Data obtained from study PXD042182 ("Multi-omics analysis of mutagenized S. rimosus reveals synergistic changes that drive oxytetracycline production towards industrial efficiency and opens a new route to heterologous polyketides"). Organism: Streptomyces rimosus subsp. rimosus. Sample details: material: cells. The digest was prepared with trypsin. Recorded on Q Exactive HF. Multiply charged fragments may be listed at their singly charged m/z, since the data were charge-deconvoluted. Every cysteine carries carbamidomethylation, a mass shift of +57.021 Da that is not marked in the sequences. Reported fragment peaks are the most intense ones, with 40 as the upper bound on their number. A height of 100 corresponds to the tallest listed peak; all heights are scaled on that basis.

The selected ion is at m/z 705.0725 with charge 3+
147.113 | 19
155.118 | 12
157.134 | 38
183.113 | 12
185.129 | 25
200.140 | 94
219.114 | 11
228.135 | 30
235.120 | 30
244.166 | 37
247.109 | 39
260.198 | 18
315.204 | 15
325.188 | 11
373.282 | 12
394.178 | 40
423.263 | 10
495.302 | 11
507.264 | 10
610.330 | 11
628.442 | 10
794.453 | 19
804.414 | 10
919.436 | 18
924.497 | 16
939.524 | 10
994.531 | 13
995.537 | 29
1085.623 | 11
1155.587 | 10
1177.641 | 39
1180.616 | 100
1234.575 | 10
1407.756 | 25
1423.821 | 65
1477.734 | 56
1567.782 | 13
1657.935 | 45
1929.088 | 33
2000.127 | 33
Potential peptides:
1. IAGTIPHPIQGEEAAGVVLLK, fairly high
Modifications: none | Elemental formula: C96H161N25O28 | Theoretical neutral mass: 2112.1943 Da | Error: +0.7 ppm | Bond coverage: 9 of 20 | Source protein: Small ribosomal subunit protein uS5 (rpsE, A0ABY3Z435) | Position in protein: 100-120 | Measured neutral mass: 2112.196 Da | Stretches of unproven order: G3-I5, P6-H7, P8-G11, E12-A15, G16-V18
What each peak is: y1 147.11, a2 157.13, b2 185.13, internal AGV 228.14, y2 260.20, b4-H2O 325.19, y3 373.28, y6 628.44, b11 1085.62, y14 1423.82, y16 1657.94, y19 1929.09, y20 2000.13